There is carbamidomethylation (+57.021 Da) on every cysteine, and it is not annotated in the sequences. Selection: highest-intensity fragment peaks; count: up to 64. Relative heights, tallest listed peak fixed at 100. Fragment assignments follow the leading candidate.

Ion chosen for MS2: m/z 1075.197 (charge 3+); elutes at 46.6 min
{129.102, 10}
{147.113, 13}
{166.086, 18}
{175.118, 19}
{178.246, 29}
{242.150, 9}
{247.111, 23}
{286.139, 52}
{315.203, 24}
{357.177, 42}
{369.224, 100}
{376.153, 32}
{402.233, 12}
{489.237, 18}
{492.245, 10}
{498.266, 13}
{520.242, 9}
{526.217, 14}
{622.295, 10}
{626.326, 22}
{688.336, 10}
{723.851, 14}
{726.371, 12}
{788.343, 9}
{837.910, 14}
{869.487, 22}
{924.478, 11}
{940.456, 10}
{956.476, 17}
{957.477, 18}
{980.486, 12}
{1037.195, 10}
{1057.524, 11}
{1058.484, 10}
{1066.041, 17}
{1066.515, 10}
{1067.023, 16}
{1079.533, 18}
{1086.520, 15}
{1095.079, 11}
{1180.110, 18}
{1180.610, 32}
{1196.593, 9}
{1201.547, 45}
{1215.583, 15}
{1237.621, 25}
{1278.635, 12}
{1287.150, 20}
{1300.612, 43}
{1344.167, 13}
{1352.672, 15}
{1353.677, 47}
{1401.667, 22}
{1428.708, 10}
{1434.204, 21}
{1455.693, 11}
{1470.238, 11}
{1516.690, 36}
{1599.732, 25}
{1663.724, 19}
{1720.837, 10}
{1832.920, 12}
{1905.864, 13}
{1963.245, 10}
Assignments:
| m/z | ion |
|---|---|
| 147.113 | y1 |
| 315.203 | y3 |
| 402.233 | y4 |
| 1832.920 | y17 |
| 1180.110 | y22^2 |
| 1237.621 | y23^2 |
| 1287.150 | y24^2 |
| 1352.672 | y25^2 |
| 1434.204 | y26^2 |
| 286.139 | b3 |
| 357.177 | b4 |
| 520.242 | b5 |
| 129.102 | y1-18 |
| 1278.635 | y24-17^2 |
| 1344.167 | y25-17^2 |
| 492.245 | a5 |
| 242.150 | internal-GLA |
| 1180.610 | y22^2 M+1 |
Interpretation: DGLAYMVDGNKVQSLQGSDM[Oxidation]ARWLGLSPAK
ID confidence: 0.90
Other contenders: none close
Mods: oxidation on M20 | Formula: C139H223N39O45S2 | Matched intensity: 28% | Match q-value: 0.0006 | Order taken from the database: D1-L3, G9-Q13, S14-L26, P28-A29

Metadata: Species sampled: Prevotella intermedia ATCC 25611 = DSM 20706. The sample: strain: ATCC 25611. The digestion used trypsin. Spectrometer: Orbitrap Fusion Lumos.